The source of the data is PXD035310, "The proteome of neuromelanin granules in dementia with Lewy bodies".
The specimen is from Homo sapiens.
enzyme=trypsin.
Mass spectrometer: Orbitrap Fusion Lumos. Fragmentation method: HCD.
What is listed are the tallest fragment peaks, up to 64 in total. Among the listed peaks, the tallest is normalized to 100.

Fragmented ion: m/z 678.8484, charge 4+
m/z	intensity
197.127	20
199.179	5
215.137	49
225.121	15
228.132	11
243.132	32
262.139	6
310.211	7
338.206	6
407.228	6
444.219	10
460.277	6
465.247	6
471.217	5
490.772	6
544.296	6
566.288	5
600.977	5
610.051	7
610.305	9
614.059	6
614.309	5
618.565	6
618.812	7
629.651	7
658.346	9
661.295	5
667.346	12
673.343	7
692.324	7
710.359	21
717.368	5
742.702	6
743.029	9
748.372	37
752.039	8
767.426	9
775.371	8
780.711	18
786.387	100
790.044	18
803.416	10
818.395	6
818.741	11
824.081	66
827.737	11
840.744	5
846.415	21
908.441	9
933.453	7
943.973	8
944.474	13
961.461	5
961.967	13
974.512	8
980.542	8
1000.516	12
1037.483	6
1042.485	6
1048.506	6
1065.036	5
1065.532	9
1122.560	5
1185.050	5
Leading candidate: ELINNELSH[+57.0215]FLEEIKEQEVVDK
Conf.: moderate
Neutral mass: 2711.364 Da
Identified fragments: 215.137: a2, 225.121: b2-H2O, 228.132: int IN, 243.132: b2, 262.139: y2, 338.206: b3-H2O, 460.277: y4, 471.217: int INNE, 544.296: y9++, 566.288: b5-H2O, 629.651: y15+++, 667.346: y16+++, 673.343: y11++, 710.359: y17+++, 717.368: y6, 748.372: y18+++, 786.387: y19+++, 803.416: y13++, 824.081: y20+++, 846.415: y7, 943.973: y15++, 944.474: y15++ M+1, 974.512: y8, 1000.516: y16++, 1065.036: y17++, 1065.532: y17++ M+1